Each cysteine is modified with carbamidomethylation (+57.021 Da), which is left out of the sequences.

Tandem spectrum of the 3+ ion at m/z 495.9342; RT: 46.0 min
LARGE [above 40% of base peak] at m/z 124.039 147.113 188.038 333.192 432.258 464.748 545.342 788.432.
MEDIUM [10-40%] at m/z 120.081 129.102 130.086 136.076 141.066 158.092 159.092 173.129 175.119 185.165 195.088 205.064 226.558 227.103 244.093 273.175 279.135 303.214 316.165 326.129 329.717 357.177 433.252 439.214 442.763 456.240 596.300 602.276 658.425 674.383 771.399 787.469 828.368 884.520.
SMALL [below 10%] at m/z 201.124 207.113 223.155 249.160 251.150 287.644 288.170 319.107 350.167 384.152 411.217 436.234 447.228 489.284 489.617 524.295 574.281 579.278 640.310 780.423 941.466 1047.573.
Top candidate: MGHIYPEILEKR (very strong, 99%)
PTMs: none; Elemental formula: C67H108N18O18S; Protein: Alanine--tRNA ligase (alaS, A0AAE5XBR6); Species: Fervidobacterium changbaicum; Order not shown by the fragments: M1-H3
Peak identities:
545.342	y4
432.258	y3
602.276	b5
303.214	y2
136.076	immonium Y
658.425	y5
326.129	b3
175.119	y1
828.368	b7
884.520	y7
439.214	b4
442.763	y7(2+)
273.175	y4(2+)
787.469	y6
329.717	y5(2+)
158.092	y1-17
524.295	y8(2+)
411.217	a4
1047.573	y8
350.167	b6(2+)
574.281	a5
941.466	b8

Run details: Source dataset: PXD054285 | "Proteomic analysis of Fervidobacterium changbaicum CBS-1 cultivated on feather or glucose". The material is from Fervidobacterium changbaicum. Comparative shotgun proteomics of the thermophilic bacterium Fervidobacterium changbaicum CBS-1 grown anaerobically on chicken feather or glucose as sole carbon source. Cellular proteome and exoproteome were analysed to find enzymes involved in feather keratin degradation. Proteins were subjected to digestion with trypsin. MS instrument: Orbitrap Exploris 480.